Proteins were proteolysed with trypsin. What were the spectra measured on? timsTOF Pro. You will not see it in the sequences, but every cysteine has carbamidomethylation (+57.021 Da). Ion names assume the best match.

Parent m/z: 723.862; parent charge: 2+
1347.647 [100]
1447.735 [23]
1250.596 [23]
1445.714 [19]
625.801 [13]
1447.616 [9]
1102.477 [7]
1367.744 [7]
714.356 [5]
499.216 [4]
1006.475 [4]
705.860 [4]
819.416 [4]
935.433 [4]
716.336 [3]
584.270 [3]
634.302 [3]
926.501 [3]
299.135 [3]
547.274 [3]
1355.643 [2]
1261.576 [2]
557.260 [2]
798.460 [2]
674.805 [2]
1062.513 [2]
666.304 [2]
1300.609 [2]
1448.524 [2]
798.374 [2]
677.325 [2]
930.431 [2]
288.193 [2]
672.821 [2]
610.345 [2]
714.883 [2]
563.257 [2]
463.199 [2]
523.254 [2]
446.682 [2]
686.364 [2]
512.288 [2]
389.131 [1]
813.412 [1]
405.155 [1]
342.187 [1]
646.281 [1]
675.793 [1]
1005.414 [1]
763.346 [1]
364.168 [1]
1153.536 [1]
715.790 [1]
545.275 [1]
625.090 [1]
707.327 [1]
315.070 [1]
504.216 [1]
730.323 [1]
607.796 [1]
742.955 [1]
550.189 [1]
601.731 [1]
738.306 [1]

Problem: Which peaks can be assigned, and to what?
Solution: 547.274: y5 | 634.302: y6 | 935.433: y9 | 1006.475: y10 | 1153.536: y11 | 1250.596: y12 | 625.801: y12(2+) | 1347.647: y13 | 512.288: b5 | 714.356: b7 | 813.412: b8 | 1300.609: b13 | 389.131: int(SEGD)

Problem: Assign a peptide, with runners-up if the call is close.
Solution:
  VPPFADSVSEGDVK: 99%